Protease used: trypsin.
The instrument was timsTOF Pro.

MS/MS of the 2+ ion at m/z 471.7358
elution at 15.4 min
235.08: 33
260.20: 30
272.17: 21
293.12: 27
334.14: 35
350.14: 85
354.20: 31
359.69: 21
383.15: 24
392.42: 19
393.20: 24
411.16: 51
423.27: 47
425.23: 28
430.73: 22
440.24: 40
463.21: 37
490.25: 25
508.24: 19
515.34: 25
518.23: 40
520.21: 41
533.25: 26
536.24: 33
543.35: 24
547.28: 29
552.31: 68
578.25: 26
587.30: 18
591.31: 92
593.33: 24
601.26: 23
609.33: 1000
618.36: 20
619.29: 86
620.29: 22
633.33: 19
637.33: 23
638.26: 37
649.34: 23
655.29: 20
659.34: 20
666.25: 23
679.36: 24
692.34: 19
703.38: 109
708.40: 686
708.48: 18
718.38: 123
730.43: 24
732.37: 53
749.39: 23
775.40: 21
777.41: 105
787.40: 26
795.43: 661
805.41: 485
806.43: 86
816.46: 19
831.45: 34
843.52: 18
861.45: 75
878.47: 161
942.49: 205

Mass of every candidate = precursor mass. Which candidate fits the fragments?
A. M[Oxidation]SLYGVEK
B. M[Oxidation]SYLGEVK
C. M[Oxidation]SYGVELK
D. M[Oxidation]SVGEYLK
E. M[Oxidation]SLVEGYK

The answer is D.

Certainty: near certain, 99%
Peaks accounted for: 235.08 -> b2, 260.20 -> y2, 334.14 -> b3, 350.14 -> internal GEY, 423.27 -> y3, 520.21 -> b5, 552.31 -> y4, 609.33 -> y5, 708.40 -> y6, 777.41 -> y7-18, 795.43 -> y7